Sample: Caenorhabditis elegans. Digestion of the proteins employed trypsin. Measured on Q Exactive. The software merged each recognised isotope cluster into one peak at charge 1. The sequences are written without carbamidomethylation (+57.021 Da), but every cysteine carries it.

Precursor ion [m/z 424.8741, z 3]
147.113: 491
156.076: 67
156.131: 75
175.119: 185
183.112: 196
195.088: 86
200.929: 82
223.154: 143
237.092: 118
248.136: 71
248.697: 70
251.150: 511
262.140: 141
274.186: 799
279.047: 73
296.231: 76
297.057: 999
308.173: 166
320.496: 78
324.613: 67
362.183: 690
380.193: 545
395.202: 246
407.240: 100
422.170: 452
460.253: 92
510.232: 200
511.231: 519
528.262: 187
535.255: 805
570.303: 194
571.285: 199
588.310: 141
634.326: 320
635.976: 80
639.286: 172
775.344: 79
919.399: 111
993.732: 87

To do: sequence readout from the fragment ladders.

At charge 3+, a precursor m/z of 424.8741 gives a neutral mass of 1271.600 Da.

y ions, from the C-terminus, starting at water plus a proton (19.018):
y1 147.113: +128.095 = K
y2 262.140: +115.027 = D
y3 422.170: +160.030 = C(+57.02)
y4 535.255: +113.085 = L/I
y5 634.326: +99.071 = V
Subtracting the last y ion from MH+: 638.28 = residues left unassigned

In the b series, reading runs from the N-terminus and begins at a proton (1.007):
b2 251.150: +250.143 = possibly H + L/I
b3 380.193: +129.043 = E
b4 511.231: +131.038 = M
b5 639.286: +128.055 = Q

From these steps alone: [250.143 Da]EMQVLCDK. Read L as L or I.

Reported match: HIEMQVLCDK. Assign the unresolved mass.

HI weighs 250.143, for the gap of 250.143.
Whole peptide: calculated 1271.600 Da, measured 1271.600.

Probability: 99%
Identified fragments: y(1)+ at 147.11, a(2)+ at 223.15, b(2)+ at 251.15, y(2)+ at 262.14, b(3)-H2O+ at 362.18, b(3)+ at 380.19, y(3)+ at 422.17, b(4)+ at 511.23, y(4)+ at 535.26, y(5)+ at 634.33, b(5)+ at 639.29